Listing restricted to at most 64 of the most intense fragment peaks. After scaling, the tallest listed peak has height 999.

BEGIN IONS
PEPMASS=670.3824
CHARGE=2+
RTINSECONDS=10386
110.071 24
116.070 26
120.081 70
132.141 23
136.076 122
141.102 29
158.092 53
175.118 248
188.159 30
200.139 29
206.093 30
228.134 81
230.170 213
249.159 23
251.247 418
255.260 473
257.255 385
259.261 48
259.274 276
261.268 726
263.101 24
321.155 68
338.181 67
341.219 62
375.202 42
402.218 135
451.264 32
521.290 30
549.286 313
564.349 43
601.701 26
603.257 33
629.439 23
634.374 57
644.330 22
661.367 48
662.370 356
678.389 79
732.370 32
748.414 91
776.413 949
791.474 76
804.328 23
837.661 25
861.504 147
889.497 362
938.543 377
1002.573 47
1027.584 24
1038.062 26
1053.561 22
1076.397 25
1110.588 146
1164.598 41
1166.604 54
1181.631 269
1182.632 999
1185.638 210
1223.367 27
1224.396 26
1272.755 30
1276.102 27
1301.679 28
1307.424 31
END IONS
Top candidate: [TMT6plex]-GDFLNLIYR - almost certain, 99%
Calculated mass: 1338.7499 Da
Precursor mass error: +0.3 ppm
Intensity explained: 46%
Bond coverage: 8 of 8
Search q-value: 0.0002
Precursor neutral mass: 1338.750 Da
Labelled peaks:
120.081  imm. F
136.076  imm. Y
158.092  y1-NH3
175.118  y1
230.170  intact tag
321.155  y2-NH3
338.181  y2
341.219  int. LNL
375.202  int. FLN
402.218  b2
451.264  y3
521.290  a3
549.286  b3
564.349  y4
634.374  a4
662.370  b4
678.389  y5
748.414  a5
776.413  b5
791.474  y6
861.504  a6
889.497  b6
938.543  y7
1002.573  b7
1053.561  y8

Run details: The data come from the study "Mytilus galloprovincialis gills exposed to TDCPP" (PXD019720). The analysed material came from Mytilus galloprovincialis. Sample details: run type: fraction series; material: gills; mixed conditions: control, solvent control (acetone) and TDCPP 10 µg/L at 7 and 28 days; extract: high pH reversed-phase peptide fraction; fraction: fraction 7. Proteolytic enzyme: trypsin. Run on LTQ Orbitrap Elite.